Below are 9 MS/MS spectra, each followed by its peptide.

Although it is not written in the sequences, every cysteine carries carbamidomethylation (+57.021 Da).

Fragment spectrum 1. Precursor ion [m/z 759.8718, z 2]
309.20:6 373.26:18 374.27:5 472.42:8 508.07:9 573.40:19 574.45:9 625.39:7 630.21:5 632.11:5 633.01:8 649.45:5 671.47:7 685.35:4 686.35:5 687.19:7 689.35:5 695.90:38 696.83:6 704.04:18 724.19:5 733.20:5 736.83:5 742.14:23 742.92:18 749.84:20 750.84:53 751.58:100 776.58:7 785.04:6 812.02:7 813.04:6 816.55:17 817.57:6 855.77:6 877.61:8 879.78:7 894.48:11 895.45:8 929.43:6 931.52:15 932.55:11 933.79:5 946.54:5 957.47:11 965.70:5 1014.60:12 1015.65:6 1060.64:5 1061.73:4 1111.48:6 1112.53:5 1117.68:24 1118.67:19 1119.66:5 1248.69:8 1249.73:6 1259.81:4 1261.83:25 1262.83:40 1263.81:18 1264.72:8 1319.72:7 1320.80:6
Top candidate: QAAMGEDGWTVVVR
Confidence: firm, 99%
Marked peaks: y3 at 373.26, y4 at 472.42, y5 at 573.40, y5 isotope at 574.45, b7-H2O at 685.35, b7-NH3 at 686.35, y13^2+ at 695.90, precursor-H2O^2+ at 750.84, y7 at 816.55, y7 isotope at 817.57, b9-NH3 at 929.43, y8 at 931.52, y8 isotope at 932.55, b9 at 946.54, y9 at 1060.64, y10 at 1117.68, y10 isotope at 1118.67, y11 at 1248.69, y11 isotope at 1249.73, y12 at 1319.72, y12 isotope at 1320.80

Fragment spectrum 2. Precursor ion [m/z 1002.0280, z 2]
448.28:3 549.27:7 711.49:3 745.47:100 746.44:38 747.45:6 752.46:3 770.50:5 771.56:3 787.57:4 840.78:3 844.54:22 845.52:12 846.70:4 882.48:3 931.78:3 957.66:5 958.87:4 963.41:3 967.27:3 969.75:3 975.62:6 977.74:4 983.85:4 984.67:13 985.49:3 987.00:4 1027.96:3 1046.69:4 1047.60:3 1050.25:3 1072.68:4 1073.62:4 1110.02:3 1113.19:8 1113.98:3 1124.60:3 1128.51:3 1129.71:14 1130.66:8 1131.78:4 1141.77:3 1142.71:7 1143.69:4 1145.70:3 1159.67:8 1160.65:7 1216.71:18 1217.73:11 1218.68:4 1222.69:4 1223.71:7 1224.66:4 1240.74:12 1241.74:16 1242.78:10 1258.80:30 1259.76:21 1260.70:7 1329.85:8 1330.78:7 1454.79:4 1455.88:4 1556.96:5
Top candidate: TTLMNLLSGDIVPVTGESR
Confidence: firm, 99%
Marked peaks: y4 at 448.28, y5 at 549.27, y7 at 745.47, y7 isotope at 746.44, b7-NH3 at 770.50, b7-NH3 isotope at 771.56, b7 at 787.57, y8 at 844.54, y8 isotope at 845.52, y9 at 957.66, b10 at 1046.69, b10 isotope at 1047.60, y10 at 1072.68, y11 at 1129.71, y11 isotope at 1130.66, b11-H2O at 1141.77, b11-NH3 at 1142.71, b11-NH3 isotope at 1143.69, b11 at 1159.67, b11 isotope at 1160.65, y12 at 1216.71, y12 isotope at 1217.73, b12-H2O at 1240.74, b12-NH3 at 1241.74, b12-NH3 isotope at 1242.78, b12 at 1258.80, b12 isotope at 1259.76, y13 at 1329.85, y13 isotope at 1330.78, b14 at 1454.79, y15 at 1556.96

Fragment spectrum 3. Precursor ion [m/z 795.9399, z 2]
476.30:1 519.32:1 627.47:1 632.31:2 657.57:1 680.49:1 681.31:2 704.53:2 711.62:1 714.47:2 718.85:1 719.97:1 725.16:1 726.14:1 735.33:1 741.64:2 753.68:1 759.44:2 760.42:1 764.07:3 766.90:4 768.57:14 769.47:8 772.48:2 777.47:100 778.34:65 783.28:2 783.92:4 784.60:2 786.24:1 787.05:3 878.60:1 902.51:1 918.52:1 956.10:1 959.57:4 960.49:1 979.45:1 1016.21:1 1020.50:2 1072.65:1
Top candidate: YLELLGTSSPLLER
Confidence: good, 90%
Marked peaks: b5 at 632.31, precursor-H2O^2+ at 787.05, y9 at 959.57, y9 isotope at 960.49

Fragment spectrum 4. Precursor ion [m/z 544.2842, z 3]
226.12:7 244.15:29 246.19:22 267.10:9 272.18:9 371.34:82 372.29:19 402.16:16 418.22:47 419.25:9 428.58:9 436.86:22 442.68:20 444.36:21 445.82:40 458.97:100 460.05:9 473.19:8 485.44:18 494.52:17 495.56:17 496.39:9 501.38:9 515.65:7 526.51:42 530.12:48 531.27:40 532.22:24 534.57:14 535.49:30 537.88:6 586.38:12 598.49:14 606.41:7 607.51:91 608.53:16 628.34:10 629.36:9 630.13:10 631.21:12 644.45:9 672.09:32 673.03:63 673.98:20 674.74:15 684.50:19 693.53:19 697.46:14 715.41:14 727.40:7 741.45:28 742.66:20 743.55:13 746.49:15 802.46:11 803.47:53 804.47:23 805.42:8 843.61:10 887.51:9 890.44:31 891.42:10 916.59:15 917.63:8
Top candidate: KHMAYTGTPILGDAR
Confidence: good, 90%
Marked peaks: y2 at 246.19, y7^2+ at 371.34, y4 at 418.22, y4 isotope at 419.25, b8-H2O^2+ at 436.86, b8^2+ at 445.82, b9-H2O^2+ at 485.44, b9^2+ at 494.52, y5 at 531.27, b11-H2O^2+ at 598.49, b11^2+ at 607.51, y6 at 644.45, b13-H2O^2+ at 684.50, b13^2+ at 693.53, y7 at 741.45, b8 at 890.44, b8 isotope at 891.42

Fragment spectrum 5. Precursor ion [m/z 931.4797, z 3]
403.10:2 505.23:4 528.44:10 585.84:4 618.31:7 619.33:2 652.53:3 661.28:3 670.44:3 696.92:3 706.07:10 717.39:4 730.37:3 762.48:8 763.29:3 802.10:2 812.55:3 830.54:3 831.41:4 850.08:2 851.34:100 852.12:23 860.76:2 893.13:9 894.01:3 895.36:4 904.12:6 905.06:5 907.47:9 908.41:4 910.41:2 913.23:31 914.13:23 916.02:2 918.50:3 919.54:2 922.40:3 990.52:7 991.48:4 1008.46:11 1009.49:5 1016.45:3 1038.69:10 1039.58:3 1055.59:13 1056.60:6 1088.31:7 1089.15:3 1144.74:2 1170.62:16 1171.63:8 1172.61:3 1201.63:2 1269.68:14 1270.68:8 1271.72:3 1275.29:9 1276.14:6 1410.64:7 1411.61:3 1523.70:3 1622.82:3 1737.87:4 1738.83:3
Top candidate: YPLADYALTPSM(ox)AIVDPQLVLNM(ox)PK
Confidence: good, 90%
Marked peaks: y4 at 505.23, y9^2+ at 528.44, y10^2+ at 585.84, y5 at 618.31, y5 isotope at 619.33, b12-H2O^2+ at 661.28, b12^2+ at 670.44, b13-H2O^2+ at 696.92, b13^2+ at 706.07, y6 at 717.39, b14^2+ at 762.48, y7 at 830.54, y16^2+ at 893.13, b8 at 907.47, b8 isotope at 908.41, b9-H2O at 990.52, b9-H2O isotope at 991.48, b9 at 1008.46, b9 isotope at 1009.49, b19^2+ at 1038.69, y9 at 1055.59, y9 isotope at 1056.60, b21^2+ at 1144.74, y10 at 1170.62, y10 isotope at 1171.63, y11 at 1269.68, y11 isotope at 1270.68, b23^2+ at 1275.29, b13 at 1410.64, b13 isotope at 1411.61, b14 at 1523.70, b15 at 1622.82, b16 at 1737.87, b16 isotope at 1738.83

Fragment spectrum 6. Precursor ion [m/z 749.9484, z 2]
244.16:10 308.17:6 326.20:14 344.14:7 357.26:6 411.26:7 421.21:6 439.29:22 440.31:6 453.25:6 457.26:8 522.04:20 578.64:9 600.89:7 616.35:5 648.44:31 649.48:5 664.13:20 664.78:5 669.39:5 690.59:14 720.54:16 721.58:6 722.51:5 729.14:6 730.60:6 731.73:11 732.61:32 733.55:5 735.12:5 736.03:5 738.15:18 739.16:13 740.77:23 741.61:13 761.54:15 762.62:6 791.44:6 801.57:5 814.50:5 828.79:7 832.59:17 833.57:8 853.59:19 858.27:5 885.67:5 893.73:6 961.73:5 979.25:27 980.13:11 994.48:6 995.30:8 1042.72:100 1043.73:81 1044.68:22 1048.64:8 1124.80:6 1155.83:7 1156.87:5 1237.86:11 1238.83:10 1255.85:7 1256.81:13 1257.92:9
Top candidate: ELTLPIAAYLGIPK
Confidence: firm, 99%
Marked peaks: y2 at 244.16, b3-H2O at 326.20, b3 at 344.14, y3 at 357.26, b4-H2O at 439.29, b4 at 457.26, y10^2+ at 522.04, y11^2+ at 578.64, y6 at 690.59, b7-H2O at 720.54, b7-H2O isotope at 721.58, y7 at 761.54, y7 isotope at 762.62, y8 at 832.59, y8 isotope at 833.57, y10 at 1042.72, y10 isotope at 1043.73, b11-H2O at 1124.80, y11 at 1155.83, y11 isotope at 1156.87, b12-H2O at 1237.86, b12 at 1255.85, y12 at 1256.81, y12 isotope at 1257.92

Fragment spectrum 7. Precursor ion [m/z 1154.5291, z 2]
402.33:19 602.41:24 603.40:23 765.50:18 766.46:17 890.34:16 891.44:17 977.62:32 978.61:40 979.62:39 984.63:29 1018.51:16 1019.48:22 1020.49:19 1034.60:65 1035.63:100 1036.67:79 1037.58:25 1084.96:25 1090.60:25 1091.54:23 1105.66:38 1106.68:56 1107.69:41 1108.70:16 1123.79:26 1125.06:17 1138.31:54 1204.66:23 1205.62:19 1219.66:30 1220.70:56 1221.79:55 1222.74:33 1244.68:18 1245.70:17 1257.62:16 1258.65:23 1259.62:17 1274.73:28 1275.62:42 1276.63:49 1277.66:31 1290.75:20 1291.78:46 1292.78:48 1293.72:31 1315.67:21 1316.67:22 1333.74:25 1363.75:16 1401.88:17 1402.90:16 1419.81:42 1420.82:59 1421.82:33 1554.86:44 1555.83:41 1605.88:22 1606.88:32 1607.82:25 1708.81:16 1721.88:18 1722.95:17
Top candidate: AAAEVM(ox)DGEGAANAGPDYSIVQR
Confidence: good, 90%
Marked peaks: y3 at 402.33, y5 at 602.41, y6 at 765.50, b9 at 890.34, y8 at 977.62, b11 at 1018.51, y9 at 1034.60, y10 at 1105.66, y11 at 1219.66, b14-NH3 at 1257.62, b14 at 1274.73, y12 at 1290.75

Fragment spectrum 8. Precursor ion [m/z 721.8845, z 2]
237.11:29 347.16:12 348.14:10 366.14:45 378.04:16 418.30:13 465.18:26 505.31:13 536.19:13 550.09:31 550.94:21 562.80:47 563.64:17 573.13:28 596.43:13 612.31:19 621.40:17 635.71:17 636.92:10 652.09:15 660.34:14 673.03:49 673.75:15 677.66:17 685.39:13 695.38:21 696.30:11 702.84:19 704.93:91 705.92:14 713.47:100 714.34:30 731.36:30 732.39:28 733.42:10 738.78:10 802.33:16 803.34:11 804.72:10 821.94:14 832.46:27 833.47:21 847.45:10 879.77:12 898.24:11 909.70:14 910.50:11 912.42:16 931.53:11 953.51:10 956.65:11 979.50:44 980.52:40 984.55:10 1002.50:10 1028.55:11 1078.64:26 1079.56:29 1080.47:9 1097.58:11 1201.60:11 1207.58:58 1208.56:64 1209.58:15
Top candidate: VAAAEAQAAELATAR
Confidence: firm, 99%
Marked peaks: y3 at 347.16, y7^2+ at 366.14, y4 at 418.30, y6 at 660.34, b8-NH3 at 695.38, b8-NH3 isotope at 696.30, y7 at 731.36, y8 at 802.33, b10 at 912.42, y10-NH3 at 984.55, b12-H2O at 1078.64, b12-NH3 at 1079.56, b12-NH3 isotope at 1080.47, y12 at 1201.60

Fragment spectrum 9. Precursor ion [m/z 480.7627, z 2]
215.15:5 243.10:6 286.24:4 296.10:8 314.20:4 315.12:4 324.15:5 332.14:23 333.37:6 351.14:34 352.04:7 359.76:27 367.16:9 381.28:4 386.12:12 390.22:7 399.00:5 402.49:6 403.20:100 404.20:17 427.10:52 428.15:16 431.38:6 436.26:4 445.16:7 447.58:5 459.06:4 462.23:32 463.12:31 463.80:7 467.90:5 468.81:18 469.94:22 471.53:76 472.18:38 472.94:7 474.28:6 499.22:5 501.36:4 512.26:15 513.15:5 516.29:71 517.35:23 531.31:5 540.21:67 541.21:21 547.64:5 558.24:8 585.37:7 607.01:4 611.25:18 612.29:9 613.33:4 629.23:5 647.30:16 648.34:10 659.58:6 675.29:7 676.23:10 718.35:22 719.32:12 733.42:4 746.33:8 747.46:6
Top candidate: ELAMIAGQK
Confidence: firm, 99%
Marked peaks: a2 at 215.15, b2 at 243.10, b3-H2O at 296.10, y3 at 332.14, y7^2+ at 359.76, y4-NH3 at 386.12, y4 at 403.20, y4 isotope at 404.20, b4 at 445.16, precursor-H2O^2+ at 471.53, y5-NH3 at 499.22, y5 at 516.29, y5 isotope at 517.35, b5-H2O at 540.21, b5-H2O isotope at 541.21, b5 at 558.24, b6-H2O at 611.25, b6-H2O isotope at 612.29, y6 at 647.30, y7 at 718.35, y7 isotope at 719.32

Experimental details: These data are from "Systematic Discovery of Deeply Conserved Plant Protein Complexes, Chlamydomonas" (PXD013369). The sample originates from Chlamydomonas reinhardtii. Native lysis (liquid N2 grinding, freeze-thaw, NP40 buffer, sonication) or CelLytic PN nuclear extraction; SEC (BioSep-SEC-s4000) or mixed-bed ion exchange (PolyWAX-PolyWAX-PolyCAT); trypsin digestion (SP3 or in solution); C18 desalting; 75 min topspeed CID LC-MS/MS on Orbitrap Fusion or Fusion Lumos. The protease used was trypsin. Fragment masses are of low resolution, good to about 0.5 m/z.